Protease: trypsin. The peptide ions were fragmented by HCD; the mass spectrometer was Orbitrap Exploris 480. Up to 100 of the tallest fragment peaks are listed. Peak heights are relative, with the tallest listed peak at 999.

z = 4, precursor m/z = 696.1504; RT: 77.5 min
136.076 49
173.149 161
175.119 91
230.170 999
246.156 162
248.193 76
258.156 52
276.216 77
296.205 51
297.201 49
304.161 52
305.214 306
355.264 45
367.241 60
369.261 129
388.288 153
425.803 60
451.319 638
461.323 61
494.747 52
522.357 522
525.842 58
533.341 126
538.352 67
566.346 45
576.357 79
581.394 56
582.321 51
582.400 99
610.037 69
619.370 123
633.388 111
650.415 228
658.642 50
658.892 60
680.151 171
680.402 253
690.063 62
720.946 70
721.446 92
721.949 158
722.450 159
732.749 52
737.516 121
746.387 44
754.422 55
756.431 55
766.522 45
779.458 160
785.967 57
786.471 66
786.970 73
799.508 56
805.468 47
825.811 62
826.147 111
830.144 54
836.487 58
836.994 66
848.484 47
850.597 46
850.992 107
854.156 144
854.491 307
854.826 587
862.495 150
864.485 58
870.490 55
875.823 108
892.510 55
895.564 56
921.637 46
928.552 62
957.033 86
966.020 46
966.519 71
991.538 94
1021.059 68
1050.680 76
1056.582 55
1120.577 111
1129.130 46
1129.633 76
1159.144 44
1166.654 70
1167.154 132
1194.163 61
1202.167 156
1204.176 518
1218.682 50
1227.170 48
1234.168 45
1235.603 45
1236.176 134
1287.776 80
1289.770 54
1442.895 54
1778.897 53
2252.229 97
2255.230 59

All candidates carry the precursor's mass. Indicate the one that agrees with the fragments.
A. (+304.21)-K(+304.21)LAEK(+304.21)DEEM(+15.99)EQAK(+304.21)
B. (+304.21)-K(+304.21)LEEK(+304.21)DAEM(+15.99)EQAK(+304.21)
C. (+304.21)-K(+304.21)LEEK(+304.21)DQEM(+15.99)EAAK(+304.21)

Answer: A

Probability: 99%
Fragment annotation: 451.319 = y1; 522.357 = y2; 650.415 = y3; 779.458 = y4; 737.516 = b1; 369.261 = b1^2; 850.597 = b2; 425.803 = b2^2; 921.637 = b3; 461.323 = b3^2; 1050.680 = b4; 525.842 = b4^2; 799.508 = b6^2; 533.341 = b6^3; 576.357 = b7^3; 928.552 = b8^2; 619.370 = b8^3; 633.388 = y3-NH3; 862.495 = y5-CH4SO; 991.538 = y6-CH4SO; 1120.577 = y7-CH4SO; 1235.603 = y8-CH4SO; 680.151 = precursor-CH4SO^4; 305.214 = tag ion; 680.402 = precursor-CH4SO^4 13C